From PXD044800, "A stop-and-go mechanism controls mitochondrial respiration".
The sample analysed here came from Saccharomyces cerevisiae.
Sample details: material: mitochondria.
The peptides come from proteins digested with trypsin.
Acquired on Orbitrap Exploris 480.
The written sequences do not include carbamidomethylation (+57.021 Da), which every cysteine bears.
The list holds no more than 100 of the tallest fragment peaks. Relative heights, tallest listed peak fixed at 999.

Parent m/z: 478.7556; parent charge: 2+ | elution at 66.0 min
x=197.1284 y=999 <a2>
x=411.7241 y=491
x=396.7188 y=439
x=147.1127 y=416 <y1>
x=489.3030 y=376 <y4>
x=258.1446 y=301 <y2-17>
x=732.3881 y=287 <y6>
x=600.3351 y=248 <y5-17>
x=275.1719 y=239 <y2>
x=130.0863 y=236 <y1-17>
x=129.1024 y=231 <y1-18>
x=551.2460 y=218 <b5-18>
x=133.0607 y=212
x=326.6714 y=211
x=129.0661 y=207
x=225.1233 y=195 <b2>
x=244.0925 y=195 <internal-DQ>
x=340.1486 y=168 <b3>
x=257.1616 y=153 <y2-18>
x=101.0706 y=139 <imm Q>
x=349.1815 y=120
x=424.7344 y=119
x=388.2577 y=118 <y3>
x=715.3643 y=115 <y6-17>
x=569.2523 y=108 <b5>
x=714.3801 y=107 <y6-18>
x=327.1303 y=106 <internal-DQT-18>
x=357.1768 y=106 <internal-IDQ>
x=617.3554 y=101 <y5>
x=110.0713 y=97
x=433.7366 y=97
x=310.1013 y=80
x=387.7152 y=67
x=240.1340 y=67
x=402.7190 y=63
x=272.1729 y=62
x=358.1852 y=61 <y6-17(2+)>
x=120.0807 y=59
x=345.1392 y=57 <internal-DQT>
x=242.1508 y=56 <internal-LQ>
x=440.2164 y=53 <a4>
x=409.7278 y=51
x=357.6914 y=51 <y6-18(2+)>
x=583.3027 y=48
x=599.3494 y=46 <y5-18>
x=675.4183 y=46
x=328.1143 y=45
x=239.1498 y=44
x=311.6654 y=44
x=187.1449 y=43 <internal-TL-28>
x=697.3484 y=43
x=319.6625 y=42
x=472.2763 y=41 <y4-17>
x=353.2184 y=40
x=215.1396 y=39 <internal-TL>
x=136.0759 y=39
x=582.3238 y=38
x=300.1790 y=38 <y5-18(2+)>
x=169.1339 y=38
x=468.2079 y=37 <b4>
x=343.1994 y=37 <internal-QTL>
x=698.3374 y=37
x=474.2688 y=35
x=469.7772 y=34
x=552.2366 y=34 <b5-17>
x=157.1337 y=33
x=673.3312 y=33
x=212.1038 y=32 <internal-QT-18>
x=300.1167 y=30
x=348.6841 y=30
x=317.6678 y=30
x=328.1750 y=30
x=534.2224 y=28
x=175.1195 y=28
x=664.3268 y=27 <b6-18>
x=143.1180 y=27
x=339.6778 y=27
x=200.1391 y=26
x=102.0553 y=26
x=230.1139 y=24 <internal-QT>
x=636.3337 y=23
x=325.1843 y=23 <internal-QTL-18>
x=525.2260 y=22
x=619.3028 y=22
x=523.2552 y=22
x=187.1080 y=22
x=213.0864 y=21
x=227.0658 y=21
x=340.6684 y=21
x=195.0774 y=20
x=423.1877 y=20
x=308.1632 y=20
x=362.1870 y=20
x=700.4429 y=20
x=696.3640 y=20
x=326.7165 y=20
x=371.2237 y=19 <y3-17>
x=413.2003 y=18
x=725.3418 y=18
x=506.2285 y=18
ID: [Gln->pyro-Glu]-QIDQTLQK
Est. probability: 0.99
Formula: C41H69N11O15; Theoretical neutral mass: 955.4975 Da; Explained intensity: 61%; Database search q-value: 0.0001; Taxon: Saccharomyces cerevisiae; Stretches of unproven order: Q1-I2